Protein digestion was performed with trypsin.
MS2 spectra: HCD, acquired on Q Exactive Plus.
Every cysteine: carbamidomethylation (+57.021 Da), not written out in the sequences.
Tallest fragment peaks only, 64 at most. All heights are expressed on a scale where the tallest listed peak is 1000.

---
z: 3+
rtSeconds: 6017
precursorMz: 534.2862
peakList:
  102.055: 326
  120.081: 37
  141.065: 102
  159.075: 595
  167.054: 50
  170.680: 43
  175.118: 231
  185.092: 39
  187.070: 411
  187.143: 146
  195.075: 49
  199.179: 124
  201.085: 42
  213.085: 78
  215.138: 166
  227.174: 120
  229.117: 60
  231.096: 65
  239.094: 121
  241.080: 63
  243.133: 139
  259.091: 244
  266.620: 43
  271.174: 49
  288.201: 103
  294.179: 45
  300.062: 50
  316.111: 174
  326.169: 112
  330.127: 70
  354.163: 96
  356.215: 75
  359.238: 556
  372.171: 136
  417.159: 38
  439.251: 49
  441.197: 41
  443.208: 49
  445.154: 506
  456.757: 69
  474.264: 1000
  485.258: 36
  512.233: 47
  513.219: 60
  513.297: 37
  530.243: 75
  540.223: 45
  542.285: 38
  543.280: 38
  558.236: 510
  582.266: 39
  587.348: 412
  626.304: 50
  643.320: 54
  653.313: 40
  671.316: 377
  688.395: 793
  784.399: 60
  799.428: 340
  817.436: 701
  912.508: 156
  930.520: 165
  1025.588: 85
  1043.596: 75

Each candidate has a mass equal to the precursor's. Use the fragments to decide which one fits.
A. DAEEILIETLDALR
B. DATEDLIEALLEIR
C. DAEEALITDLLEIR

Answer: A (DAEEILIETLDALR).

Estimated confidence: very strong, 99%
Identified fragments: y1 175.118, y2 288.201, y3 359.238, y4 474.264, y5 587.348, y5(2+) 294.179, y6 688.395, y7 817.436, y8 930.520, y9 1043.596, b2 187.070, b3 316.111, b4 445.154, b5 558.236, b6 671.316, b7 784.399, y2-NH3 271.174, y7-H2O 799.428, y8-H2O 912.508, y8-H2O(2+) 456.757, y9-H2O 1025.588, y9-H2O(2+) 513.297, b5-H2O 540.223, b6-H2O 653.313, a2 159.075, a4 417.159, a5 530.243, internal-TL-CO 187.143, internal-IL-CO 199.179, internal-AE 201.085, internal-ET-H2O 213.085, internal-TL 215.138, internal-IL 227.174, internal-LD 229.117, internal-ET 231.096, internal-EE-H2O 241.080, internal-EI 243.133, internal-EE 259.091, internal-AEE 330.127, internal-EEI-H2O 354.163, internal-EIL 356.215, internal-EEI 372.171, internal-AEEI 443.208, internal-EEIL 485.258, immonium E 102.055